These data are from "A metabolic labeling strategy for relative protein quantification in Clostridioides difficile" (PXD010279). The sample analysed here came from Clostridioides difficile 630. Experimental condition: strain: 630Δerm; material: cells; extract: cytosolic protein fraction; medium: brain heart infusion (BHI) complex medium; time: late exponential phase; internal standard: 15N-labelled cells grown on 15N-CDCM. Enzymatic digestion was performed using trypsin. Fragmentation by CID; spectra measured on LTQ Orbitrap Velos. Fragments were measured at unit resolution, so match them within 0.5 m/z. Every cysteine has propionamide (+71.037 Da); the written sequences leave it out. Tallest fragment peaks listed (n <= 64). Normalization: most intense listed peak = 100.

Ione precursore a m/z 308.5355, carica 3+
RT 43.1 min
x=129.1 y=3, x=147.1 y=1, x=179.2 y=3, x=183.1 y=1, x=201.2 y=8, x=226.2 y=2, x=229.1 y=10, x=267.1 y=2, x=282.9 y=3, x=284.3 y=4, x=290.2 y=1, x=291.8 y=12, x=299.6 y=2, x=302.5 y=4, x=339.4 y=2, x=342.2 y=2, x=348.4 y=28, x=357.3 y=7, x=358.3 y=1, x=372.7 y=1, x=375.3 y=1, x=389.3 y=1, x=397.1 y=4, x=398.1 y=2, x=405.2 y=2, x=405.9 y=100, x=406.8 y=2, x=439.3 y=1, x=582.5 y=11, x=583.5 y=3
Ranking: {"IDIPKPIK": "confident"}
Mods: none | Theoretical neutral mass: 922.5852 Da | Precursor error: -0.5 ppm | Matched intensity: 87% | Bonds covered: 4 of 7 | Protein: Threonine synthase (thrC, Q185Q9) | Residues: 458-465 | Stretches of unproven order: P4-K5, P6-K8
Assigned peaks:
x=129.1 y=3 y1-H2O, x=147.1 y=1 ?, x=179.2 y=3 y3++, x=183.1 y=1 ?, x=201.2 y=8 a2, x=226.2 y=2 ?, x=229.1 y=10 b2, x=267.1 y=2 ?, x=282.9 y=3 ?, x=284.3 y=4 b5++, x=290.2 y=1 ?, x=291.8 y=12 y5++, x=299.6 y=2 ?, x=302.5 y=4 p-H2O+++, x=339.4 y=2 ?, x=342.2 y=2 ?, x=348.4 y=28 y6++, x=357.3 y=7 y3, x=358.3 y=1 y3 13C, x=372.7 y=1 ?, x=375.3 y=1 ?, x=389.3 y=1 ?, x=397.1 y=4 ?, x=398.1 y=2 ?, x=405.2 y=2 ?, x=405.9 y=100 y7++, x=406.8 y=2 ?, x=439.3 y=1 ?, x=582.5 y=11 y5, x=583.5 y=3 y5 13C